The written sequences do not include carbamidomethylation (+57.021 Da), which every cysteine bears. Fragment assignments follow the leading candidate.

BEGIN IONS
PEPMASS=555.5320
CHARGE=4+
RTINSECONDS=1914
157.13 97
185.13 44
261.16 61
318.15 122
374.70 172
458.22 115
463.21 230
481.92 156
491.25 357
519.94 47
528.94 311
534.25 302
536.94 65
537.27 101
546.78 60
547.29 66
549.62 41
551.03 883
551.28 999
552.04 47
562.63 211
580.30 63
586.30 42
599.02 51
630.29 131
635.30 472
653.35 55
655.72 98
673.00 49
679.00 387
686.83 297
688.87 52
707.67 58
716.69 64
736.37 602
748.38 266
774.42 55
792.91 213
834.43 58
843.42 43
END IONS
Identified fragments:
261.16  y3 +GGK
463.21  y5 +SD
534.25  y6 +A
635.30  y7 +T
318.15  y7^2
748.38  y8 +L
374.70  y8^2
653.35  y13^2
688.87  y14^2 +A
679.00  y19^3
716.69  y20^3 +L
185.13  b2 +AL
630.29  b11^2
686.83  b12^2 +L
458.22  b12^3
736.37  b13^2 +V
491.25  b13^3
792.91  b14^2 +L
528.94  b14^3
562.63  b15^3 +T
586.30  b16^3 +A
834.43  b15-H2O^2
157.13  a2
551.03  precursor-H2O^4
551.28  precursor-NH3^4
Best hit: ALDREEEAAHHLVLTASDGGK
How sure: 99%
Modified residues: none | Molecular formula: C93H151N29O34 | Bond coverage: 11 of 20 | Measured neutral mass: 2218.099 Da | Stretches of unproven order: D3-E7, A9-H11, S17-D18, G19-K21

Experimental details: Sample details: run type: standard. The method of fragmentation was HCD. These are synthetic peptides, not a digest.